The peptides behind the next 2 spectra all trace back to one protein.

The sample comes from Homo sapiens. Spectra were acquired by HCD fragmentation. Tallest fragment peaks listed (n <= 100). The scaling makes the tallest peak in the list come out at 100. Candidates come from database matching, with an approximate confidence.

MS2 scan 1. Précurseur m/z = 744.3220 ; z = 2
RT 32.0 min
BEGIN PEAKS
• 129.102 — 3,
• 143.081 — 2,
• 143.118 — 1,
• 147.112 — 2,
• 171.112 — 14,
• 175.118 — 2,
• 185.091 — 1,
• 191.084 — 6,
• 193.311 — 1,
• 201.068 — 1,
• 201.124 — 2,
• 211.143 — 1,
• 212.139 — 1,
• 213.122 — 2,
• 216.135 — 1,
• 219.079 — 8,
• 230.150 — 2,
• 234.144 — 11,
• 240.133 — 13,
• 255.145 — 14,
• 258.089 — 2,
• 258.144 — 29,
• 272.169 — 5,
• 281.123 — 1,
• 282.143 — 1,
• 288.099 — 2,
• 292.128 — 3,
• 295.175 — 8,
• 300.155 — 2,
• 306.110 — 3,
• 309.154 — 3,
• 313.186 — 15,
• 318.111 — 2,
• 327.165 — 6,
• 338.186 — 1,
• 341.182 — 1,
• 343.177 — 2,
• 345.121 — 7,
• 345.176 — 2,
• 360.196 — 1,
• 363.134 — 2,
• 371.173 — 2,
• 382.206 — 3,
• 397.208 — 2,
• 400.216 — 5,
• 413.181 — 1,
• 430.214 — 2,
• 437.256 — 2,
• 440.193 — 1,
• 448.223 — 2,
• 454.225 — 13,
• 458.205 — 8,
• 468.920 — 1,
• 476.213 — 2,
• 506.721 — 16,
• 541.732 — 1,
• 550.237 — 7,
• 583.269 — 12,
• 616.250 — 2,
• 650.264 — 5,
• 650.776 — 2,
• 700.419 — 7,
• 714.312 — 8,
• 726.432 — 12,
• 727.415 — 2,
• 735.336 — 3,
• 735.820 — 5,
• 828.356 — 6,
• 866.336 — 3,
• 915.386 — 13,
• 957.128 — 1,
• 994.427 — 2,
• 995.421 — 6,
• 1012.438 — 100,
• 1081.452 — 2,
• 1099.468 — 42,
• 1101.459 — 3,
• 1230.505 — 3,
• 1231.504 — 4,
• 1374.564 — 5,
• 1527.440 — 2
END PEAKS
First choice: LGSMSPSNMEGYSK
Chance of being right: 0.90
What each peak is: 1012.438 = y_9, 1099.468 = y_10, 258.144 = b_3, 506.721 = y_9++, 171.112 = b_2, 454.225 = y_4, 240.133 = b_3-H2O, 915.386 = y_8, 583.269 = y_5, 234.144 = y_2, 219.079 = internal-SM, 714.312 = y_6, 550.237 = y_10++, 191.084 = internal-SM-CO, 995.421 = y_9-NH3, 828.356 = y_7, 1374.564 = y_13, 735.820 = precursor-NH3++, 650.264 = y_12-H2O++, 129.102 = y_1-H2O, 1230.505 = y_11, 306.110 = internal-SMS, 363.134 = internal-GSMS, 1081.452 = y_10-H2O, 397.208 = y_3, 994.427 = y_9-H2O, 288.099 = internal-SMS-H2O, 476.213 = b_5, 230.150 = a_3, 147.112 = y_1, 318.111 = internal-MEG, 371.173 = b_4-H2O, 448.223 = a_5, 216.135 = y_2-H2O, 143.118 = a_2, 541.732 = y_10-NH3++, 185.091 = internal-SP, 201.068 = internal-SM-H2O

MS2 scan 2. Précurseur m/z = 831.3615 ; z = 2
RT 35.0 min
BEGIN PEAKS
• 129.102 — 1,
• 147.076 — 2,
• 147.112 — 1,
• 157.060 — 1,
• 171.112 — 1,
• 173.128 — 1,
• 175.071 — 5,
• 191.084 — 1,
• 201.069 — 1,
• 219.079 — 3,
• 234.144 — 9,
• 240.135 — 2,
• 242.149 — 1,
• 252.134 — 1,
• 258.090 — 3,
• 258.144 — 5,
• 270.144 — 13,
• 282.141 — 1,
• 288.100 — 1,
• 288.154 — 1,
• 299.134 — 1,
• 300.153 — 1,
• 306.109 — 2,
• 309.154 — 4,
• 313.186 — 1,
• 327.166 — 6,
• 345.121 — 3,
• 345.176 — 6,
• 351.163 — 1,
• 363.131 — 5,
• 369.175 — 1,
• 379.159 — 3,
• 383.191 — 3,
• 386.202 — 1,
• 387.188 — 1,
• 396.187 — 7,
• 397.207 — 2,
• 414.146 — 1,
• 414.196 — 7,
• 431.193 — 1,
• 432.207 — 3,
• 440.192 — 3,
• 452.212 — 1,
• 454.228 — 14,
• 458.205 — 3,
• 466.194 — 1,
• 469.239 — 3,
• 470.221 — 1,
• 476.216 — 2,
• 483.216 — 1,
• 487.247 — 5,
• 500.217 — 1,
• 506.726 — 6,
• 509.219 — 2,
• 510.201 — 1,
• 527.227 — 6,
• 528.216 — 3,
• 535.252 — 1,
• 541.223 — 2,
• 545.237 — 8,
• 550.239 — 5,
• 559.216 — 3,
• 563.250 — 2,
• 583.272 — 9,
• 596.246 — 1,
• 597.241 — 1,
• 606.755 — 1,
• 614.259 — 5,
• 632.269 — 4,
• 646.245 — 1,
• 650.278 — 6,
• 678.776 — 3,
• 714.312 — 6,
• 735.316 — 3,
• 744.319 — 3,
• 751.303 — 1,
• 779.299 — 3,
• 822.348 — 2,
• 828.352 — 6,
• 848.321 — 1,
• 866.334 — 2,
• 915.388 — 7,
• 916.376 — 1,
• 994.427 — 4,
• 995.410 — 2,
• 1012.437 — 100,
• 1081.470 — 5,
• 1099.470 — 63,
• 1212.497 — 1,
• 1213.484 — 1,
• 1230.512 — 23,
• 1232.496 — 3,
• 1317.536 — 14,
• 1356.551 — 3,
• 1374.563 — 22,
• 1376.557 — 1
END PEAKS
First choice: SSLGSMSPSNMEGYSK
Chance of being right: 0.99
What each peak is: 1012.437 = y_9, 1099.470 = y_10, 1230.512 = y_11, 1374.563 = y_13, 454.228 = y_4, 1317.536 = y_12, 270.144 = b_3-H2O, 583.272 = y_5, 234.144 = y_2, 545.237 = b_6-H2O, 915.388 = y_8, 414.196 = b_5-H2O, 506.726 = y_9++, 327.166 = b_4-H2O, 828.352 = y_7, 345.176 = b_4, 714.312 = y_6, 650.278 = b_7, 550.239 = y_10++, 258.144 = internal-SLG, 1081.470 = y_10-H2O, 363.131 = internal-GSMS, 175.071 = b_2, 632.269 = b_7-H2O, 994.427 = y_9-H2O, 744.319 = y_14++, 1356.551 = y_13-H2O, 735.316 = y_14-H2O++, 559.216 = internal-PSNME, 219.079 = internal-SM, 678.776 = y_13-H2O++, 432.207 = b_5, 397.207 = y_3, 995.410 = y_9-NH3, 822.348 = precursor-H2O++, 240.135 = internal-SLG-H2O, 563.250 = b_6, 147.076 = a_2, 306.109 = internal-SMS, 129.102 = y_1-H2O, 288.154 = b_3, 606.755 = y_11-H2O++, 157.060 = b_2-H2O, 201.069 = internal-SM-H2O, 288.100 = internal-SMS-H2O, 1213.484 = y_11-NH3, 171.112 = internal-LG, 147.112 = y_1, 299.134 = internal-PSN, 191.084 = internal-SM-CO, 1212.497 = y_11-H2O, 535.252 = a_6

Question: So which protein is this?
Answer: Coxsackievirus and adenovirus receptor (CXADR, P78310).

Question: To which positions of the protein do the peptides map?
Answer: SSLGSMSPSNMEGYSK (300-315), LGSMSPSNMEGYSK (302-315).

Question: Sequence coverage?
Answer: Coverage: 16 of 365 residues, 4%.